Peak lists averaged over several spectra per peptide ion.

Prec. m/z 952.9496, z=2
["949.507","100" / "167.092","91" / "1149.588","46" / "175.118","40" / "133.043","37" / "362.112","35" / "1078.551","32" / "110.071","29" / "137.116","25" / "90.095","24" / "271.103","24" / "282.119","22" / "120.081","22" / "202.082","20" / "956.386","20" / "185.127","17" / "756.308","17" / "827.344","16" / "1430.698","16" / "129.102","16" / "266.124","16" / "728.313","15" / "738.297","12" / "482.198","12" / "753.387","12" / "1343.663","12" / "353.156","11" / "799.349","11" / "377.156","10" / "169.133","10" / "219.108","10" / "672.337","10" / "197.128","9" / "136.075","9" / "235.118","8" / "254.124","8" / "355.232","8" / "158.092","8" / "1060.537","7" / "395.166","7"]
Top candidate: NSNCISHAEPVSSSFAVR
Certainty: probable
Modified residues: none
Molecular formula: C79H125N25O28S
Matched intensity: 51%
Bond coverage: 6 of 17
Source protein: Aspartate carbamoyltransferase regulatory chain (pyrI, P0A7F3)
Position in protein: 111-128
Species: Escherichia coli
Assigned peaks:
["949.507","100" y9 / "167.092","91" ? / "1149.588","46" y11 / "175.118","40" y1 / "133.043","37" ? / "362.112","35" ? / "1078.551","32" y10 / "110.071","29" imm. H / "137.116","25" ? / "90.095","24" ? / "271.103","24" ? / "282.119","22" ? / "120.081","22" imm. F / "202.082","20" b2 / "956.386","20" b9 / "185.127","17" ? / "756.308","17" b7 / "827.344","16" b8 / "1430.698","16" ? / "129.102","16" ? / "266.124","16" ? / "728.313","15" a7 / "738.297","12" b7-18 / "482.198","12" ? / "753.387","12" y7 / "1343.663","12" ? / "353.156","11" ? / "799.349","11" a8 / "377.156","10" ? / "169.133","10" internal PV-28 / "219.108","10" internal FA / "672.337","10" ? / "197.128","9" internal PV / "136.075","9" ? / "235.118","8" ? / "254.124","8" ? / "355.232","8" ? / "158.092","8" y1-17 / "1060.537","7" y10-18 / "395.166","7" ?]

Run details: Species: Escherichia coli. The peptide ions were fragmented by HCD.